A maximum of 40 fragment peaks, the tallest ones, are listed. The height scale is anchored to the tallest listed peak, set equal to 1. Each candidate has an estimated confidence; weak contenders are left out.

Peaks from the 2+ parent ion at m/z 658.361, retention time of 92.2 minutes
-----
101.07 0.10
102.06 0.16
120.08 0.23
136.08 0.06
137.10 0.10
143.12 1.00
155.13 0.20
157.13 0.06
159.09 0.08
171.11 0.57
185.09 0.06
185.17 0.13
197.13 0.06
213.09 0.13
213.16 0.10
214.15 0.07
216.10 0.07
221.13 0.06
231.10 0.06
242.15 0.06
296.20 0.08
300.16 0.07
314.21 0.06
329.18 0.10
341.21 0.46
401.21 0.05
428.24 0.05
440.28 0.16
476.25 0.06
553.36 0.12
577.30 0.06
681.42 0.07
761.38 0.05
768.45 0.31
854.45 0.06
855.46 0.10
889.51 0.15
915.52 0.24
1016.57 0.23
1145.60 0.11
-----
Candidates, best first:
* GLETFSQLVWK(+8) 99%
Modified residues: a heavy SILAC label on K11
Molecular formula: C56[13C]6H94N12[15N]2O17
Explained intensity: 83%
Bond coverage: 9 of 10
Protein match: Beta-hexosaminidase subunit alpha (HEXA, P06865)
Taxon: Homo sapiens
Neutral mass: 1314.707 Da
Stretches of unproven order: G1-L2
Assignments:
155.13 y1
341.21 y2
440.28 y3
553.36 y4
681.42 y5
768.45 y6
915.52 y7
1016.57 y8
1145.60 y9
171.11 b2
300.16 b3
401.21 b4
143.12 a2
185.17 LV-CO internal
213.09 ET-H2O internal
213.16 LV internal
214.15 QL-CO internal
216.10 SQ internal
231.10 ET internal
242.15 QL internal
329.18 SQL internal
476.25 FSQL internal
101.07 imm Q
102.06 imm E
120.08 imm F
159.09 imm W

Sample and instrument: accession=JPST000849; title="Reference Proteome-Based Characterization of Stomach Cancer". Biological source: Homo sapiens. Recorded for this sample: strain: SNU-1; material: cells; health: stomach cancer; fraction: fraction 7. The proteins had been digested by trypsin. Instrument = Q Exactive; fragmentation = HCD.